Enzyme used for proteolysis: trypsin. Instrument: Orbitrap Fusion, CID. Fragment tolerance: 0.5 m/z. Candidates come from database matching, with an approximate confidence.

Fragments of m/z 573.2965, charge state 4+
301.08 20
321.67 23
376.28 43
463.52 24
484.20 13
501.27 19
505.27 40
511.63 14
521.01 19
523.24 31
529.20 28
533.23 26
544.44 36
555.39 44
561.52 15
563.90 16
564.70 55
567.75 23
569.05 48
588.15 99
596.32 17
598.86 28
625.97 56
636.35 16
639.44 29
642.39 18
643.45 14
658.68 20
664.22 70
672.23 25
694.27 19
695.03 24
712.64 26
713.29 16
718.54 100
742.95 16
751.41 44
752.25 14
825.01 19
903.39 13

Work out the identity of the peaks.
b2: 301.08
y3^2: 321.67
y1: 376.28
y9^3 or b11^3: 463.52
y2: 505.27
b8^2: 521.01
b4: 529.20
precursor-18^4: 569.05
y12^3: 588.15
y8^2: 625.97
y3: 642.39
y14^3: 664.22
y9^2: 694.27
b11^2: 695.03
y15^3: 718.54
y10^2 or b12^2: 751.41
b13^2: 825.01
b7: 903.39

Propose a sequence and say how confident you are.
  HYLDFINHYANLFHEK[+229.1629]: 0.99

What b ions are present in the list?
b2, b4, b7, b8, b11 and b13.

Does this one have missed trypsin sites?
Count: 0.